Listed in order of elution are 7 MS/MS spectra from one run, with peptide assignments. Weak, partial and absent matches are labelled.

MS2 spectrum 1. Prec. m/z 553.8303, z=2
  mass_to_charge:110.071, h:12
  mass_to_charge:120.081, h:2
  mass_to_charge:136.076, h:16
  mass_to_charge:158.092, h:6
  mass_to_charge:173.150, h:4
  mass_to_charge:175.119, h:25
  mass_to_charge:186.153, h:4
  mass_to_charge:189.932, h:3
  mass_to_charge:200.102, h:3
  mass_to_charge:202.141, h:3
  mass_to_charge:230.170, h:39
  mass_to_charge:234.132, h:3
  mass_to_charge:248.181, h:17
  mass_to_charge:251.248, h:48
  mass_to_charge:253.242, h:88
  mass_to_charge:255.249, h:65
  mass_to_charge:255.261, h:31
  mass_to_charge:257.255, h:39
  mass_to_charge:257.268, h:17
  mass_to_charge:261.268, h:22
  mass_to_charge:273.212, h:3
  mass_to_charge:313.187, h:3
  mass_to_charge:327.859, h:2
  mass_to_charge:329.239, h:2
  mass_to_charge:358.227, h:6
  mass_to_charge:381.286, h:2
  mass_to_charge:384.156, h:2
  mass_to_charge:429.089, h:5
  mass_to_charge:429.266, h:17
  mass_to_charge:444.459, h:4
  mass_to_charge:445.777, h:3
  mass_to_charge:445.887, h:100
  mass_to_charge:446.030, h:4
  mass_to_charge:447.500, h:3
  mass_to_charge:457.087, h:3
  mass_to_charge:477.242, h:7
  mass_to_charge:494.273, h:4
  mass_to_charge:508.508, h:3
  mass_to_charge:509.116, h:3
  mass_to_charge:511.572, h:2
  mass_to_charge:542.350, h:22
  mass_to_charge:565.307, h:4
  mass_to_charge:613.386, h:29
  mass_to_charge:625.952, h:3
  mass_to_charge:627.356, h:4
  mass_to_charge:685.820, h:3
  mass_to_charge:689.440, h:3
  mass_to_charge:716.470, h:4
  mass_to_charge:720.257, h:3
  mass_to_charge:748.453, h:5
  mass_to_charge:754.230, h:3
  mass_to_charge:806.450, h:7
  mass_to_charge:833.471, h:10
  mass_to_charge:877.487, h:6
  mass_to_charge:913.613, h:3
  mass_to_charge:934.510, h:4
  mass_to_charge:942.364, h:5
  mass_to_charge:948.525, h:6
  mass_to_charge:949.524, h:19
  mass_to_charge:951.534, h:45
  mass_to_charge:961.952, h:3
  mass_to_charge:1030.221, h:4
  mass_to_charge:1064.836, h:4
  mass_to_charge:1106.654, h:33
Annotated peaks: 175.119: y1; 494.273: y4; 565.307: y5; 806.450: y8; 358.227: b2; 429.266: b3; 542.350: b4; 613.386: b5; 833.471: b7; 158.092: y1-NH3; 477.242: y4-NH3; 273.212: a1; 1106.654: precursor; 136.076: Y immonium; 230.170: whole tag
Call: [TMT6plex]-AGALAYGVR (very strong)
Matched intensity: 26%
Cleavages seen: 7 of 8
Measured neutral mass: 1105.646 Da
Peptide ends: one end was not made by the enzyme

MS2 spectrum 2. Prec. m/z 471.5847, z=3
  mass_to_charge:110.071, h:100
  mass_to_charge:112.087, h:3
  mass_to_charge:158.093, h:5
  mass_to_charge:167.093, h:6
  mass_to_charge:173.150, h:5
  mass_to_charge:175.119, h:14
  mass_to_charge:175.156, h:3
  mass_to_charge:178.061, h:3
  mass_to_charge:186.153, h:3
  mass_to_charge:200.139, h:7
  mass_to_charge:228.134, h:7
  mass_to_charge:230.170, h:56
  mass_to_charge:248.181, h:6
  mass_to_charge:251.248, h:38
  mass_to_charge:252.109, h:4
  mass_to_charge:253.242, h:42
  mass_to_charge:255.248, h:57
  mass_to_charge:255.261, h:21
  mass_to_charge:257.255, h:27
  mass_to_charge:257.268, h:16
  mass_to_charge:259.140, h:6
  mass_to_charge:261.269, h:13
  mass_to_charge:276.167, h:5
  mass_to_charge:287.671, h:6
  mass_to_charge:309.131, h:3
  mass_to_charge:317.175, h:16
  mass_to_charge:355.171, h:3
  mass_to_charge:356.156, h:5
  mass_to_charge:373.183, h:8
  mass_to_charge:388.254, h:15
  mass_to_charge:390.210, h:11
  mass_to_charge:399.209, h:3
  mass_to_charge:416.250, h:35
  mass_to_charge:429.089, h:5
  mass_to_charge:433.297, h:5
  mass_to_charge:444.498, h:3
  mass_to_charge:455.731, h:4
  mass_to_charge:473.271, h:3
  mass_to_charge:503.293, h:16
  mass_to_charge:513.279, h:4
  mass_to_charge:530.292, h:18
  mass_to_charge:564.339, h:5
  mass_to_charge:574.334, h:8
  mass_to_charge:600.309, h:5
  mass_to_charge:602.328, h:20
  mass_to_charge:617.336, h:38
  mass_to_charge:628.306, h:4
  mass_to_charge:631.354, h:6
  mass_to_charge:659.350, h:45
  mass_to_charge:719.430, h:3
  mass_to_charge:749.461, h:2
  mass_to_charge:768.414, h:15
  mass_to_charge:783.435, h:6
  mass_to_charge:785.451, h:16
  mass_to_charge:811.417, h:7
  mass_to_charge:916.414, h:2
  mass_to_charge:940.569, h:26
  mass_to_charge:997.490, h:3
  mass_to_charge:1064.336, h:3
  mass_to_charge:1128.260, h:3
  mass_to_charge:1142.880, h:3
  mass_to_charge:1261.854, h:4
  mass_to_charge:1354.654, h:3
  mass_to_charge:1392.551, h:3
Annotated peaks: 175.119: y1; 276.167: y2; 390.210: y3; 503.293: y4; 617.336: y5; 811.417: y7; 997.490: y8; 416.250: b1; 602.328: b2; 659.350: b3; 455.731: b5++; 158.093: y1-NH3; 259.140: y2-NH3; 373.183: y3-NH3; 600.309: y5-NH3; 388.254: a1; 574.334: a2; 631.354: a3; 200.139: NL-CO internal; 228.134: NL internal; 252.109: HN internal; 309.131: GHN internal; 110.071: H immonium; 112.087: R-NH3 immonium; 230.170: whole tag
Call: [TMT6plex]-WWGHNLNTR (very strong)
Matched intensity: 51%
Cleavages seen: 8 of 8
Measured neutral mass: 1411.732 Da
Peptide ends: one end was not made by the enzyme

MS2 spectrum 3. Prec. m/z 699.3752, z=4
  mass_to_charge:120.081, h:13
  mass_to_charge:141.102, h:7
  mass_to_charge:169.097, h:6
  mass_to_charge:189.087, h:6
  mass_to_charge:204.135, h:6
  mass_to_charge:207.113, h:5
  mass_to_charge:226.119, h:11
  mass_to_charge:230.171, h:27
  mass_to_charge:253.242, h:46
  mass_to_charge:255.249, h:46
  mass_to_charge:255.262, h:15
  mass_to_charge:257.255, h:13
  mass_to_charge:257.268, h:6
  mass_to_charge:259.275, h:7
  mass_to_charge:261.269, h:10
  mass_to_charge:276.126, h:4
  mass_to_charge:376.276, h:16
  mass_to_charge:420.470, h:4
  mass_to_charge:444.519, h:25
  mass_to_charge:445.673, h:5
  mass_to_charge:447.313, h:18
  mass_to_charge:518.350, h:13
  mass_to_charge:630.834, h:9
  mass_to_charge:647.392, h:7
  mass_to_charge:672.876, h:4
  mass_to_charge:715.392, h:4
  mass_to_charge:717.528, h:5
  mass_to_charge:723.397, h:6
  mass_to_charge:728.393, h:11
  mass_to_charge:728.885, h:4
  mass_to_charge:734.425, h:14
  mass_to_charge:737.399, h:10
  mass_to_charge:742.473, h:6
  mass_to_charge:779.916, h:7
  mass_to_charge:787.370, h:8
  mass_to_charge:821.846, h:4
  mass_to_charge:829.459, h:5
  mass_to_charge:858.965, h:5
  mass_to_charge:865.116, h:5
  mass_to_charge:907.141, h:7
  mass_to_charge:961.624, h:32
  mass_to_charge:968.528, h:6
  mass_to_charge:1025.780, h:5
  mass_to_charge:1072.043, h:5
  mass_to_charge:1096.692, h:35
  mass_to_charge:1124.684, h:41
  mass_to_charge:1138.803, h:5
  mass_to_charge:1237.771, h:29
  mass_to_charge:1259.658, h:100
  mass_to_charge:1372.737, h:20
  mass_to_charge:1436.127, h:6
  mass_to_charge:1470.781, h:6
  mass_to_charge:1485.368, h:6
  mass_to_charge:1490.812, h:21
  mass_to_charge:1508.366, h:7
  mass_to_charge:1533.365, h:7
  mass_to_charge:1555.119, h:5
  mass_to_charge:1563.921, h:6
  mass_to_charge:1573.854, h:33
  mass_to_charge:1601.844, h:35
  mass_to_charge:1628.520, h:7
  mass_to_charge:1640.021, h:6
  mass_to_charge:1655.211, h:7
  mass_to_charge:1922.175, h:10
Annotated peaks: 376.276: y1; 447.313: y2; 518.350: y3; 647.392: y4; 734.425: y5; 968.528: y7; 787.370: b6; 1259.658: b8; 1372.737: b9; 737.399: b10++; 1601.844: b11; 728.393: b10-H2O++; 728.885: b10-NH3++; 1573.854: a11; 120.081: F immonium; 230.171: whole tag
Call: RIWSEDK[TMT6plex]DITQPQSFSEAAK[TMT6plex] (very strong)
Matched intensity: 39%
Cleavages seen: 11 of 19
Measured neutral mass: 2793.472 Da

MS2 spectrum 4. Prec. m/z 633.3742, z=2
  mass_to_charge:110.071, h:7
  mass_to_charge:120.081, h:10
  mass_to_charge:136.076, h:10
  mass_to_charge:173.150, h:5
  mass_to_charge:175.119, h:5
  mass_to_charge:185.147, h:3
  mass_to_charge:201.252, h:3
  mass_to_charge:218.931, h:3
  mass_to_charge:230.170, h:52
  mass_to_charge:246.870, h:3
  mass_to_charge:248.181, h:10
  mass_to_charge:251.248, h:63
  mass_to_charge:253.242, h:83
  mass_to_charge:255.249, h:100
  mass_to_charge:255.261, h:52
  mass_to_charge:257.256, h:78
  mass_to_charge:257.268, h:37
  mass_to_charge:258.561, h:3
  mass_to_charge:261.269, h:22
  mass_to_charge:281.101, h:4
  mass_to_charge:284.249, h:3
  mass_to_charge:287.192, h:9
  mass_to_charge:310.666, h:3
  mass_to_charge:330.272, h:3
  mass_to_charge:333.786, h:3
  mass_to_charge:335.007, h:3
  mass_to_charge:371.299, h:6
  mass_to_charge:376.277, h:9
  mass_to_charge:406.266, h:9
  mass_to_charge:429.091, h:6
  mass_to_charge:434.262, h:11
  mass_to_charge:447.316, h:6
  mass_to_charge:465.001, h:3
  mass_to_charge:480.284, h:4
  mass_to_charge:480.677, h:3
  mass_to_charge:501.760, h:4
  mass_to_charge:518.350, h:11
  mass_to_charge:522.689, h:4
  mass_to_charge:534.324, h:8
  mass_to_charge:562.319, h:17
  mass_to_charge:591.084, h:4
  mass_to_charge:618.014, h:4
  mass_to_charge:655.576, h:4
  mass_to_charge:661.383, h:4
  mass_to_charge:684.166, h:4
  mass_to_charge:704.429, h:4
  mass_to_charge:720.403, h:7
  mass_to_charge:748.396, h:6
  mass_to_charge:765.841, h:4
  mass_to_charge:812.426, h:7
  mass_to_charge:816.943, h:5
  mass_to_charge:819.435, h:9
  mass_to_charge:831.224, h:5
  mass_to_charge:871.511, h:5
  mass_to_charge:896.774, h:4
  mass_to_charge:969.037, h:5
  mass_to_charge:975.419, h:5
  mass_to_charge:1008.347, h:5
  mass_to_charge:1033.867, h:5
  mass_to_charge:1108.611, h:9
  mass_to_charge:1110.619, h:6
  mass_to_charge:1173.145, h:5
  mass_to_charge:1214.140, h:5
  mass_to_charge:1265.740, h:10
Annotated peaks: 376.277: y1; 447.316: y2; 518.350: y3; 704.429: y4; 287.192: b1; 434.262: b2; 562.319: b3; 748.396: b4; 819.435: b5; 406.266: a2; 534.324: a3; 720.403: a4; 1265.740: precursor; 120.081: F immonium; 230.170: whole tag
Call: [TMT6plex]-GFQWAAK[TMT6plex] (moderate)
Measured neutral mass: 1264.734 Da

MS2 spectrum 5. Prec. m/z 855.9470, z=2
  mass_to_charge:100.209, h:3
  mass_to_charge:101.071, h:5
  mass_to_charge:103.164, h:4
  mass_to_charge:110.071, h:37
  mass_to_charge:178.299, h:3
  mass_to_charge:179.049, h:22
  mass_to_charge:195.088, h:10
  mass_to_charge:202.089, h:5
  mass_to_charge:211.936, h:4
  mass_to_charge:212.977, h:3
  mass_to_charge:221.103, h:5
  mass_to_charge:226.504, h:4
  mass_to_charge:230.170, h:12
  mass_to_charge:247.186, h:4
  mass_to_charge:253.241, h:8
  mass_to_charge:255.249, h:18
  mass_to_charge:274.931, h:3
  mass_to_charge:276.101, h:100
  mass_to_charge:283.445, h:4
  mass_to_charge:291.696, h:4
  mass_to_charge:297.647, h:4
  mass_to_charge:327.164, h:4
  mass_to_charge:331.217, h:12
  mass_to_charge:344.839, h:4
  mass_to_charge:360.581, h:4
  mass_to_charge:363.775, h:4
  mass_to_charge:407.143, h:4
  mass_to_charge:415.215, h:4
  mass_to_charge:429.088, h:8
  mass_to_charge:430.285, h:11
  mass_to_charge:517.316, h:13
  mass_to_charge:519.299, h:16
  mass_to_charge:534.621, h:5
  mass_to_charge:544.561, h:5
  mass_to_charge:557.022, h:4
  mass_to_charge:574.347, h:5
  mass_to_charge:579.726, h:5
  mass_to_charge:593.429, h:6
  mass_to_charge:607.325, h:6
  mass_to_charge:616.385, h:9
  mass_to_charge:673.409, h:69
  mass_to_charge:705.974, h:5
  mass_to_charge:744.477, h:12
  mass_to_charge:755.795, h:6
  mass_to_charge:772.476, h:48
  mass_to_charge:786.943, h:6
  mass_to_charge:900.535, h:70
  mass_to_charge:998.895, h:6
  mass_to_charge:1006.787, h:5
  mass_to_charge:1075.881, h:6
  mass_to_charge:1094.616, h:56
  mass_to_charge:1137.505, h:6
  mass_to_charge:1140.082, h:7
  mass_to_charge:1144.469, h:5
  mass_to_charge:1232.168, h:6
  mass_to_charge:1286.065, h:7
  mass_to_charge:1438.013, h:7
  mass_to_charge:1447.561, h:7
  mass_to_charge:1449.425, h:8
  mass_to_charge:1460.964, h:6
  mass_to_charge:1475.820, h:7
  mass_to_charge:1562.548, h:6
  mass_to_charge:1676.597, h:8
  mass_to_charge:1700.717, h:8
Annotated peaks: 179.049: y1; 276.101: y2; 407.143: y3; 331.217: b1; 430.285: b2; 517.316: b3; 616.385: b4; 673.409: b5; 772.476: b6; 900.535: b7; 519.299: b8++; 1094.616: b9; 744.477: a6; 195.088: HG internal; 101.071: Q immonium; 110.071: H immonium; 230.170: whole tag
Call: [TMT6plex]-TVSVGVQHGIPMPC[Carbamidomethyl] (very strong)
Matched intensity: 66%
Cleavages seen: 12 of 13
Measured neutral mass: 1709.879 Da
Peptide ends: one end was not made by the enzyme

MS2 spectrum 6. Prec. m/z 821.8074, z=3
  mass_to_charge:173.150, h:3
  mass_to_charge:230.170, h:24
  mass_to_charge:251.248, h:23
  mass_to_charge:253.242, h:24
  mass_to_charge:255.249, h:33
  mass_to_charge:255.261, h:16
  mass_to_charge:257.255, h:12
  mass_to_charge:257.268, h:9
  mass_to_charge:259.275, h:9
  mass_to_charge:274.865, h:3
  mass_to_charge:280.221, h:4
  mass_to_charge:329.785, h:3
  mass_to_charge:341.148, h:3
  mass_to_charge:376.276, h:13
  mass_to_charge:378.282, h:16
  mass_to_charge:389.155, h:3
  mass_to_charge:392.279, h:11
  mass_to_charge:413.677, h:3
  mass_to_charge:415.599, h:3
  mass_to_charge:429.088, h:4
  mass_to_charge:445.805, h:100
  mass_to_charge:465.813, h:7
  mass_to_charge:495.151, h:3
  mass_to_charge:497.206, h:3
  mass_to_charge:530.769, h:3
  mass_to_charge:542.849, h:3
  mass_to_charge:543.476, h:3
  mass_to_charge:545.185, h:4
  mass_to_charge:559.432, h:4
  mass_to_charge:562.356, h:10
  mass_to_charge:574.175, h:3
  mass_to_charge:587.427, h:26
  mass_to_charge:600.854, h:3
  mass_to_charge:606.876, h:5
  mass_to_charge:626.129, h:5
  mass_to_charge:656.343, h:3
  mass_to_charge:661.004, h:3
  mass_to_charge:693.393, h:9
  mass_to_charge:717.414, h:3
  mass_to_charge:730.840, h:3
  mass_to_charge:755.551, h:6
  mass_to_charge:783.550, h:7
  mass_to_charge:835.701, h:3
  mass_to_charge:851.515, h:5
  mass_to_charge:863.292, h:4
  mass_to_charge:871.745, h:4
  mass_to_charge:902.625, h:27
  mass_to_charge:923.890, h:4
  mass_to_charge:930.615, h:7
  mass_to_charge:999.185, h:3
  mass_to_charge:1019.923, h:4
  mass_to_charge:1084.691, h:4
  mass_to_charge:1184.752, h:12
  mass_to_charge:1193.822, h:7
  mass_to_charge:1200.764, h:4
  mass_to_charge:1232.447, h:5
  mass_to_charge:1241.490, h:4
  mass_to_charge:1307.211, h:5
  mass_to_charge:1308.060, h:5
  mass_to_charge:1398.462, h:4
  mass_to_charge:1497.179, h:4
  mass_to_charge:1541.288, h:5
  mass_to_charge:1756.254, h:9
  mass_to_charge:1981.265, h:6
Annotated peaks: 376.276: y1; 562.356: y2; 693.393: y3; 587.427: b1; 783.550: b3; 392.279: b3++; 930.615: b4; 465.813: b4++; 1084.691: b6; 542.849: b6++; 606.876: b7++; 559.432: a1; 755.551: a3; 902.625: a4; 230.170: whole tag
Call: [TMT6plex]-K[TMT6plex]PVFPGQSLQTEMWK[TMT6plex] (very strong)
Matched intensity: 29%
Cleavages seen: 8 of 14
Measured neutral mass: 2462.400 Da
Peptide ends: one end was not made by the enzyme

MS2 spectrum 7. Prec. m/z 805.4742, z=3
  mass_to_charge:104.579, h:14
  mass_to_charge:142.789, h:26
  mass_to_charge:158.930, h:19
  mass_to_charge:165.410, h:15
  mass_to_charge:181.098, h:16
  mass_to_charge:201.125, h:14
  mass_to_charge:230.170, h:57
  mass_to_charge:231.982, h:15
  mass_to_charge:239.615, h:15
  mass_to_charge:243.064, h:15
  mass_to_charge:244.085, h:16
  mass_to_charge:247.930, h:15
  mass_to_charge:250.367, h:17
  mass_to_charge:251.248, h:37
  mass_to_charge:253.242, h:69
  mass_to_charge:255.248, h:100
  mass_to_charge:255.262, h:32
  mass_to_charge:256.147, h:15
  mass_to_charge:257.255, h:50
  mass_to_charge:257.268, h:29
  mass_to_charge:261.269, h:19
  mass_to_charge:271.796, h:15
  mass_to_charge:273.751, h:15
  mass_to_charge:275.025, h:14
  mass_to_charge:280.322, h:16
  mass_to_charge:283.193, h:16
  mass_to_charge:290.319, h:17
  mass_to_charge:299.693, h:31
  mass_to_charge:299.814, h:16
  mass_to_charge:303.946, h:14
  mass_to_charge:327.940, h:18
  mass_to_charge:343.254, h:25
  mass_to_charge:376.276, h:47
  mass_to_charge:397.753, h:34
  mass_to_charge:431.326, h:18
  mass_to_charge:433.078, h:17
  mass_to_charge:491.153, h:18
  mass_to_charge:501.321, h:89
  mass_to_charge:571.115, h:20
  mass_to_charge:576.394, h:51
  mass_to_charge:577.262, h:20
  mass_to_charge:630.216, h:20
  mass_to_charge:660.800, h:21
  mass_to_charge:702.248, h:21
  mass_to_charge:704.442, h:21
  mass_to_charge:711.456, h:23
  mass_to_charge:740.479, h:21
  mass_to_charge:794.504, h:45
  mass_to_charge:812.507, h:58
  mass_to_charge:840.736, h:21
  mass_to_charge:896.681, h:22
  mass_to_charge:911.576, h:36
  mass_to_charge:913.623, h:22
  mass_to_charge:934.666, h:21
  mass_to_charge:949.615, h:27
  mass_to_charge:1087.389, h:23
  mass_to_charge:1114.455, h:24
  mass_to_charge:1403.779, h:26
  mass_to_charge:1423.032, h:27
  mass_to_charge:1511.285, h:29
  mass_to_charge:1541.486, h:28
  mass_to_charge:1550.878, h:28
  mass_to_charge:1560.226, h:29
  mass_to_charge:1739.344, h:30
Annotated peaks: 376.276: y1; 576.394: y3; 704.442: y4; 343.254: b1; 501.321: b3; 711.456: b5; 812.507: b6; 911.576: b7; 794.504: b6-H2O; 230.170: whole tag
Call: [TMT6plex]-LSAPLTVLPTVTC[Carbamidomethyl]QQSIK[TMT6plex] (strong)
Matched intensity: 26%
Cleavages seen: 8 of 17
Measured neutral mass: 2413.401 Da
Peptide ends: one end was not made by the enzyme

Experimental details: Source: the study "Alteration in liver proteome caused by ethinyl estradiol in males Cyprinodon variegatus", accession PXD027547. Sample origin: Cyprinodon variegatus. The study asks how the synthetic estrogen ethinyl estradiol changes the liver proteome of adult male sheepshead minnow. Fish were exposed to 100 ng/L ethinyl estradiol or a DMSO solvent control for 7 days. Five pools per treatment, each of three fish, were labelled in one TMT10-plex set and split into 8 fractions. Sample details: run type: fraction series; material: liver; sex: male; TMT mix: 5 ethinyl estradiol 100 ng/L pools and 5 solvent control (DMSO) pools; time: 7 days exposure. Proteins were subjected to digestion with trypsin. Data acquired on LTQ Orbitrap Elite.